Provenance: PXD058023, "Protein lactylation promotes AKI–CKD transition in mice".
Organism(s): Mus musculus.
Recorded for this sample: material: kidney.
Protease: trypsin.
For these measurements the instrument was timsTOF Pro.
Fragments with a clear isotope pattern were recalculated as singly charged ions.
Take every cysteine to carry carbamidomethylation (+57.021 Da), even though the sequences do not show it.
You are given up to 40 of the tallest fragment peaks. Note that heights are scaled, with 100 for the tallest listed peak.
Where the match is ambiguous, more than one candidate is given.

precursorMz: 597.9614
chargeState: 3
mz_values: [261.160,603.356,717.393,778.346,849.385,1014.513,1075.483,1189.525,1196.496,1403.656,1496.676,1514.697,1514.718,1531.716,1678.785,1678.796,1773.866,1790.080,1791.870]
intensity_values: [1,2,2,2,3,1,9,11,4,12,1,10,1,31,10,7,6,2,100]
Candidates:
- LFQK(+86.04)NPEAYSHSER (prob. 85%)
Modifications: hydroxyisobutyrylation on K4 | Elemental formula: C79H118N22O26 | Precursor mass error: +2.0 ppm | Cleavages seen: 7 of 13 | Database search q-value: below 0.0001 | Source protein: Xylulose kinase (Xylb, Q3TNA1) | Residues: 194-207 | Protein's organism: Mus musculus | Measured neutral mass: 1790.862 Da
Annotation: 261.160 (b2+); 603.356 (b4+); 717.393 (b5+); 778.346 (y6+); 849.385 (y7+); 1075.483 (y9+); 1189.525 (y10+); 1403.656 (y11+); 1514.697 (y12-NH3+); 1531.716 (y12+); 1678.785 (y13+); 1791.870 (p+)